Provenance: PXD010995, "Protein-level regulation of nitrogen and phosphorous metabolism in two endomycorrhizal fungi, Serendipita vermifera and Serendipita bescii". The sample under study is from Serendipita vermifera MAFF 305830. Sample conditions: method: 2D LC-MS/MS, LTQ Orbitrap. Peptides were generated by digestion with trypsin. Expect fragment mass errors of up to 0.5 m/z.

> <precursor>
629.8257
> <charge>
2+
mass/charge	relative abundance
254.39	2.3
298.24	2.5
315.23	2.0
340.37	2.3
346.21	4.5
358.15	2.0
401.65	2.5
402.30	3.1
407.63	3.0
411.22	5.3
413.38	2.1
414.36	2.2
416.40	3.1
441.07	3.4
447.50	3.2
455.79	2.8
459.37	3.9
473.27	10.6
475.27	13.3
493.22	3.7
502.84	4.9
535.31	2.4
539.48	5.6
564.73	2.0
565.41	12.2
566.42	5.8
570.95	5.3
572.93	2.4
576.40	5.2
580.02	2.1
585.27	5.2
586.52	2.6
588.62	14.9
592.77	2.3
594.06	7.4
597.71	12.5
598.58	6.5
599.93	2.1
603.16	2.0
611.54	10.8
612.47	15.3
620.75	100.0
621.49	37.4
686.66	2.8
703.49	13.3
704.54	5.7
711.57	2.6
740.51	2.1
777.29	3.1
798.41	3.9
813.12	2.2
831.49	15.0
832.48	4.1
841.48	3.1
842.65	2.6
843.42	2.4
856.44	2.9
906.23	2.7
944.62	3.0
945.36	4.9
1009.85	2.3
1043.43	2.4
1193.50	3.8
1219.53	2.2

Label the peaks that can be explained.
* 346.21 = y3 +NGR
* 475.27 = y4 +E
* 588.62 = y5 +I
* 703.49 = y6 +D
* 831.49 = y7 +Q
* 944.62 = y8 +L
* 315.23 = b3 +QSV
* 298.24 = b3-NH3
* 411.22 = b4-NH3
* 539.48 = b5-NH3
* 620.75 = prec-H2O++
* 704.54 = y6 M+1
* 832.48 = y7 M+1

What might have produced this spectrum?
QSVLQDIENGR
Match probability: 99%

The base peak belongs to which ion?
Assignment for m/z 620.75: prec-H2O++, i.e. the whole peptide after loss of water.

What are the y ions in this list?
y3, y4, y5, y6, y7 and y8.